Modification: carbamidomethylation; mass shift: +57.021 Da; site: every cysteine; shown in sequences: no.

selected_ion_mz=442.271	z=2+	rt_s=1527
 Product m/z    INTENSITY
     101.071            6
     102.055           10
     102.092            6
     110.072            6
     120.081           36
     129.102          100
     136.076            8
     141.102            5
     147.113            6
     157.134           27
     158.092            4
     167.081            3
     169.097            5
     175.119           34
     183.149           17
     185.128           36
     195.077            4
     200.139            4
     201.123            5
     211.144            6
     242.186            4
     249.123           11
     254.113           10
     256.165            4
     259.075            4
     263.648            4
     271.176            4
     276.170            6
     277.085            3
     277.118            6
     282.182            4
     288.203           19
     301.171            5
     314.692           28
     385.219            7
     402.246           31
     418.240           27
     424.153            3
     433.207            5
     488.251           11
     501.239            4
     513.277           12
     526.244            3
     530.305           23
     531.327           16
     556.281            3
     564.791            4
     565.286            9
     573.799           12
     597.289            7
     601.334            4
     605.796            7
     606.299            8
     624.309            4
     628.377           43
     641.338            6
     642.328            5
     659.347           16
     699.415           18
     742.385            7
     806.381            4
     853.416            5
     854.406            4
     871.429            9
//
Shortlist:
1. ALAPIAATR	firm
Elemental formula: C39H70N12O11
Matched intensity: 33%
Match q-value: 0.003
Organism: Mycobacterium tuberculosis
Neutral mass: 882.527 Da
Specificity: one end was not made by the enzyme
Residues the ladder does not order: A1-L2
Peak identities:
- y1+ +R, 175.119
- y2+ +T, 276.170
- y4+ +AA, 418.240
- y5+ +I, 531.327
- y6+ +P, 628.377
- y6++, 314.692
- y7+ +A, 699.415
- b2+ +AL, 185.128
- b3+ +A, 256.165
- y1-NH3+, 158.092
- a2+, 157.134
- internal LAP, 282.182

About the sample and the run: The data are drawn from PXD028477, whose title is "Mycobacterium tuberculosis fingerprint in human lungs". Species in the dataset: Homo sapiens and Mycobacterium tuberculosis H37Rv. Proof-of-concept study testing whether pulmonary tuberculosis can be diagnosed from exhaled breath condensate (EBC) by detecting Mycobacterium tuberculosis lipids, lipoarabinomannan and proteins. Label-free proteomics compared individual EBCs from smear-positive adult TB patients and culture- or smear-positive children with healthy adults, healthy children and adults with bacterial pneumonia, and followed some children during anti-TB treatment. Recorded for this sample: material: exhaled breath condensate; extract: total protein, trypsin digest. Enzyme used for proteolysis: trypsin. Measurements were performed with Q Exactive HF-X as the instrument.